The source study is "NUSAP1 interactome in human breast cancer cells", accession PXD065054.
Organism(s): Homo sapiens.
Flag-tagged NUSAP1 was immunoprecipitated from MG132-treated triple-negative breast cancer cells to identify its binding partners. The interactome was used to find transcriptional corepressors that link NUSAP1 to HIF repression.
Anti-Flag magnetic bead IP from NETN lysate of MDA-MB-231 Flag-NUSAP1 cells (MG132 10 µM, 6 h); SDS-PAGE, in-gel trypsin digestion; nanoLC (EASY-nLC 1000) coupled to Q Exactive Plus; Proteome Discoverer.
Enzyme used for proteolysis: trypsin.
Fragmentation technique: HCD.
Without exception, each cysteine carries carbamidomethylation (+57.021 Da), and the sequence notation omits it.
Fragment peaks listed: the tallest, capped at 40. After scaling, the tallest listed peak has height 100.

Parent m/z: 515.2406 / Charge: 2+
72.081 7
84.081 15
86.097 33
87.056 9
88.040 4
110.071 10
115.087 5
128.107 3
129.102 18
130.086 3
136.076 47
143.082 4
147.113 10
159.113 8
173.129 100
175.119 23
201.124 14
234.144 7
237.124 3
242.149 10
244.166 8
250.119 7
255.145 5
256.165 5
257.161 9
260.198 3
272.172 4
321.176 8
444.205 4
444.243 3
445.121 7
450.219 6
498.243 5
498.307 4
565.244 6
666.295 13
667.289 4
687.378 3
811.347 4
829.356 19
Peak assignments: 147.11 [y(1) +K], 234.14 [y(2) +S], 321.18 [y(3) +S], 450.22 [y(4) +E], 565.24 [y(5) +D], 666.30 [y(6) +T], 829.36 [y(7) +Y], 201.12 [b(2) +SL], 129.10 [y(1)-H2O], 130.09 [y(1)-NH3], 811.35 [y(7)-H2O], 173.13 [a(2)], 84.08 [immonium K-NH3], 86.10 [immonium L/I], 88.04 [immonium D], 136.08 [immonium Y]
Rank 1: SLYTDESSK
ID confidence: firm
Modified residues: none; Molecular formula: C43H68N10O19; Monoisotopic mass: 1028.4662 Da; From protein: Nucleolar and spindle-associated protein 1 (NUSAP1, Q9BXS6); Protein's organism: Homo sapiens; Precursor neutral mass: 1028.467 Da; Stretches of unproven order: S1-L2